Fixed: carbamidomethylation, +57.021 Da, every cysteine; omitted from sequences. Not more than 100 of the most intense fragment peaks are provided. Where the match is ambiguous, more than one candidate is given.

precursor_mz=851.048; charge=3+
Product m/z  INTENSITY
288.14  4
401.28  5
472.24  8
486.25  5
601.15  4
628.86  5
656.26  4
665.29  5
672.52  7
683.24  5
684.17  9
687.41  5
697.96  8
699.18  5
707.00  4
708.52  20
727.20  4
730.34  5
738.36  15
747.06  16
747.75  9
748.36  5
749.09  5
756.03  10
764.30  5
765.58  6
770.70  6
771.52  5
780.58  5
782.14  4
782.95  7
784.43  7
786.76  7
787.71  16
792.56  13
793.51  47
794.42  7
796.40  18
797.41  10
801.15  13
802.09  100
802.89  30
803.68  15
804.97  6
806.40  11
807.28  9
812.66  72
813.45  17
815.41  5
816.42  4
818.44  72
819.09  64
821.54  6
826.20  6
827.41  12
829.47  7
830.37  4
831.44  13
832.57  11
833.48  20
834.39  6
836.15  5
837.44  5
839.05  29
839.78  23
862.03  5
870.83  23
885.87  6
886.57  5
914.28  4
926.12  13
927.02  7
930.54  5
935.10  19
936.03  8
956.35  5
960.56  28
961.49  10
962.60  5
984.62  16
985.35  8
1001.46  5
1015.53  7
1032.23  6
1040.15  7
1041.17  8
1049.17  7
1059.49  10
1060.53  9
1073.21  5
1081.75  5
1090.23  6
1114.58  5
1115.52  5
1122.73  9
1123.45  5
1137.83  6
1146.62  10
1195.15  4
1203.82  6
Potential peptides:
* GSYM(+15.99)EVEDNRS(+79.97)QVETEDLILK, 99%
Modified residues: oxidation on M4 and phosphorylation on S11; Explained intensity: 26%; Bonds covered: 11 of 20; Precursor neutral mass: 2550.122 Da; Stretches of unproven order: G1-Y3, E5-V6, D8-N9, R10-Q12, E16-D17, L20-K21
Annotation: y4 = 486.25 | y6 = 730.34 | y7 = 831.44 | y8 = 960.56 | y9 = 1059.49 | y12^2+ = 756.03 | y14^2+ = 870.83 | y15^2+ = 935.10 | y17^2+ = 1049.17 | y18^2+ = 1122.73 | b6 = 683.24 | b13^2+ = 796.40 | b19^2+ = 1146.62 | y15-H2O^2+ = 926.12 | b6-H2O = 665.29 | b12-H3PO4^2+ = 697.96 | b12^2+ or y12-H2O^2+ = 747.06 | y16^2+ or b17-H3PO4^2+ = 984.62 | precursor-H3PO4^3+ = 818.44 | y8 isotope = 961.49 | y9 isotope = 1060.53

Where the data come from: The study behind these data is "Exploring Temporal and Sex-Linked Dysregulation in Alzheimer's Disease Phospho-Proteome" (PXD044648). The biological source of the sample is Mus musculus. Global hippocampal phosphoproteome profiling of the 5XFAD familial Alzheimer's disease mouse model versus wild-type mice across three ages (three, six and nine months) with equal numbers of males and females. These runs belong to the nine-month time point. Conditions of this sample: material: hippocampus; time: 9 months of age; extract: TiO2-enriched phosphopeptides. The proteins had been digested by trypsin. Measured on LTQ Orbitrap Elite (CID). The fragment scans are low resolution (about ±0.5 m/z).